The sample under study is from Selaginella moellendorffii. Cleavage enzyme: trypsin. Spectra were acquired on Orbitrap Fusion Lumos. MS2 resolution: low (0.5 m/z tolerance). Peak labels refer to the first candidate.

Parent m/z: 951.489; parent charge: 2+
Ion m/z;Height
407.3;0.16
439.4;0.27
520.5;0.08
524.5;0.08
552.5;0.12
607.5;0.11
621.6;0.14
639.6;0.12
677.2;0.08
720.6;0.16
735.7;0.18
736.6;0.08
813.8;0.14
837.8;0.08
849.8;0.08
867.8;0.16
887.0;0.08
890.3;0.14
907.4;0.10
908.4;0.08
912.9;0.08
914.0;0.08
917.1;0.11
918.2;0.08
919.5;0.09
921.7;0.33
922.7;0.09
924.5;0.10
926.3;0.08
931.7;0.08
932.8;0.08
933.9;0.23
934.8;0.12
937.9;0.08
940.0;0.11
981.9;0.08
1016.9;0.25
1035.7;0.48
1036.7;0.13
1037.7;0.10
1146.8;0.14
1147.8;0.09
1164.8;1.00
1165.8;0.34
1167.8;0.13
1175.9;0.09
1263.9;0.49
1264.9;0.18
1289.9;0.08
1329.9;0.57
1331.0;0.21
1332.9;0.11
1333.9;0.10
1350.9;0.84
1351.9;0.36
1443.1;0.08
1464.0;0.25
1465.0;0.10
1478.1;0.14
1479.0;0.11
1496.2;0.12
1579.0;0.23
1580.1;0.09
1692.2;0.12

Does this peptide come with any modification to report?
The answer is no.

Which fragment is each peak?
y3 407.3 | y4 520.5 | y6 735.7 | y7 921.7 | y8 1035.7 | y9 1164.8 | y10 1263.9 | y11 1350.9 | y12 1464.0 | y13 1579.0 | y14 1692.2 | b4 439.4 | b5 552.5 | b6 639.6 | b8 867.8 | b9 981.9 | b10 1167.8 | b13 1496.2 | y9-H2O 1146.8 | y11-H2O 1332.9 | y14-H2O++ 837.8 | b7-H2O 720.6 | b8-H2O 849.8 | b13-H2O 1478.1 | a5 524.5 | y5 or b6-H2O 621.6 | y6 isotope 736.6 | y7 isotope 922.7 | y8 isotope 1036.7 | y9 isotope 1165.8 | y11 isotope 1351.9 | y12 isotope 1465.0 | y13 isotope 1580.1

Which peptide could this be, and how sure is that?
PLLDLSVENWNTIMEK, 99%

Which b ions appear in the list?
b4, b5, b6, b8, b9, b10 and b13.